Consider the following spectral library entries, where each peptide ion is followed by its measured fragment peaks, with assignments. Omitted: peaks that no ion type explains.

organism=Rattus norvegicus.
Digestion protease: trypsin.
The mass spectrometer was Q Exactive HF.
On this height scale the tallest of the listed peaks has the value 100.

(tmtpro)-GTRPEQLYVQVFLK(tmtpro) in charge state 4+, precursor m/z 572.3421
120.081 60 imm. F
136.076 16 imm. Y
305.214 14 tag ion
451.320 56 y1
564.404 33 y2
711.473 17 y3
810.540 4 y4
973.539 11 b6
1058.628 8 a7
1086.623 32 b7
1221.690 14 a8
1249.686 72 b8
1320.760 9 a9
1348.755 62 b9
1448.818 18 a10
1476.813 100 b10
1575.881 18 b11
How sure: 0.99

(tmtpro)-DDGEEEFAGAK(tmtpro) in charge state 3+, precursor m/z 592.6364
120.081 100 imm. F
187.071 2 int GE
191.118 5 int FA-CO
219.113 3 int FA
241.082 8 int EE-H2O
259.092 11 int EE
276.134 2 int FAG
305.214 6 tag ion
420.241 6 b1
451.320 40 y1
522.357 16 y2
535.268 13 b2
579.378 66 y3
650.416 27 y4
693.337 6 a4
703.322 2 b4-H2O
721.332 60 b4
797.483 5 y5
822.380 6 a5
832.364 4 b5-H2O
850.374 60 b5
951.422 12 a6
961.405 6 b6-H2O
979.417 95 b6
1126.487 4 b7
How sure: 0.99

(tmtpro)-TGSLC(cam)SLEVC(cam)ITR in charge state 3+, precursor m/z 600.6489
173.128 13 int SL-CO
175.119 19 y1
183.113 5 int SL-H2O
201.123 9 int SL
215.139 4 int IT
243.134 5 int LE
259.140 7 y2-NH3
260.106 5 int VC(cam)
276.167 12 y2
305.214 9 tag ion
371.138 5 int EVC(cam)-H2O
389.149 5 int EVC(cam)
389.251 11 y3
406.262 8 b1
463.284 15 b2
522.321 15 a3
532.256 5 y4-NH3
532.305 37 b3-H2O
549.282 36 y4
550.316 100 b3
635.405 20 a4
645.390 16 b4-H2O
648.350 66 y5
663.400 60 b4
759.381 13 y6-H2O
777.392 92 y6
795.436 7 a5
823.430 15 b5
882.467 5 a6
890.477 32 y7
892.452 27 b6-H2O
910.462 20 b6
959.496 6 y8-H2O
977.509 55 y8
1137.540 17 y9
How sure: 0.99

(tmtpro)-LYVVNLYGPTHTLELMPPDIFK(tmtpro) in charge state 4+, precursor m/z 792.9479
110.071 5 imm. H
120.081 4 imm. F
213.087 8 int PD
305.214 4 tag ion
310.140 14 int PPD
326.171 3 int PDI
390.303 2 a1
418.298 16 b1
423.223 5 int PPDI
451.320 26 y1
581.362 5 b2
598.388 31 y2
680.430 11 b3
711.473 10 y3
779.499 8 b4
826.497 11 y4
893.541 11 b5
923.552 28 y5
1006.626 11 b6
1020.604 92 y6
1169.689 10 b7
1226.713 6 b8
1424.815 3 b10
1533.875 8 a11
1543.859 4 b11-H2O
1561.870 10 b11
1634.923 6 a12
1644.906 8 b12-H2O
1662.917 24 b12
1748.009 3 a13
1757.990 11 b13-H2O
1776.002 17 b13
1877.045 10 a14
1887.028 10 b14-H2O
1905.043 100 b14
1990.133 9 a15
2018.128 57 b15
2121.170 3 a16
2131.161 3 b16-H2O
2149.169 13 b16
How sure: 0.99